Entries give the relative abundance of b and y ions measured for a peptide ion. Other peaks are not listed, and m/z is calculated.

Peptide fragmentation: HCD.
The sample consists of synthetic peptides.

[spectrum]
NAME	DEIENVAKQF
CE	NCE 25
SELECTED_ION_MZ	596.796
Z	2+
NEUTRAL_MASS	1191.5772
Peak m/z,I(rel),Ion
166.086,350,y1
245.077,1000,b2
294.145,260,y2
358.161,320,b3
422.240,290,y3
450.227,30,b8²⁺
474.761,130,y8²⁺
487.203,150,b4
493.277,470,y4
514.256,60,b9²⁺
592.345,140,y5
601.246,120,b5
700.315,410,b6
706.388,440,y6
771.352,240,b7
835.431,590,y7
899.447,90,b8
948.515,280,y8
1027.505,330,b9

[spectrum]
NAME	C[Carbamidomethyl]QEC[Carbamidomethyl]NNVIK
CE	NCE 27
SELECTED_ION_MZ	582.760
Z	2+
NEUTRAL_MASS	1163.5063
Peak m/z,I(rel),Ion
147.113,360,y1
260.197,310,y2
289.096,460,b2
359.265,50,y3
418.139,140,b3
473.308,70,y4
502.745,40,y8²⁺
578.170,30,b4
587.351,150,y5
747.382,390,y6
806.256,100,b6
876.424,1000,y7
905.324,140,b7
1004.483,70,y8
1018.408,40,b8

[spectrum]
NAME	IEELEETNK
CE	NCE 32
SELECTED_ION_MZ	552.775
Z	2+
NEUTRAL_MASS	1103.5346
Peak m/z,I(rel),Ion
147.113,40,y1
243.134,900,b2
261.156,170,y2
362.203,300,y3
367.190,30,y6²⁺
372.177,300,b3
485.261,20,b4
491.246,250,y4
620.289,370,y5
733.373,390,y6
844.393,220,b7
862.415,1000,y7
991.458,580,y8

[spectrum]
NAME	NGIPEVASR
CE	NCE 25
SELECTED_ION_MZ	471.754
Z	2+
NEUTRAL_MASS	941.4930
Peak m/z,I(rel),Ion
172.072,200,b2
285.156,390,b3
329.680,200,y6²⁺
386.222,10,y7²⁺
432.257,30,y4
561.299,10,y5
658.352,1000,y6

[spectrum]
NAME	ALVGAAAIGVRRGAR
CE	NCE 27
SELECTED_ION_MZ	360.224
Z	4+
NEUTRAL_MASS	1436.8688
Peak m/z,I(rel),Ion
175.119,10,y1
185.128,180,b2
319.202,10,y9³⁺
342.881,60,y10³⁺
366.560,130,y11³⁺
385.567,1000,y12³⁺
386.238,160,y7²⁺
418.590,770,y13³⁺
442.780,50,y8²⁺
456.285,10,y14³⁺
478.299,110,y9²⁺
513.818,190,y10²⁺
549.336,170,y11²⁺
577.847,820,y12²⁺
627.381,20,y13²⁺

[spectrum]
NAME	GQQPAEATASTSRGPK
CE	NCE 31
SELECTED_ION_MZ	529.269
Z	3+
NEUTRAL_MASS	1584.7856
Peak m/z,I(rel),Ion
186.087,220,b2
301.187,10,y3
314.146,60,b3
452.746,30,y9²⁺
488.265,80,y10²⁺
544.320,20,y5
552.786,70,y11²⁺
588.304,100,y12²⁺
636.831,1000,y13²⁺
645.368,30,y6
700.860,120,y14²⁺
732.400,90,y7
803.437,90,y8
904.485,80,y9
975.522,50,y10
1104.564,30,y11
1175.601,20,y12

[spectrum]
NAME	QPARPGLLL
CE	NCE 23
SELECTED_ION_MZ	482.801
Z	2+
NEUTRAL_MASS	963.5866
Peak m/z,I(rel),Ion
132.102,1000,y1
245.186,889,y2
417.253,111,b8²⁺
418.771,56,y8²⁺
512.344,750,y5
668.445,111,y6
739.482,111,y7
833.499,28,b8
836.535,28,y8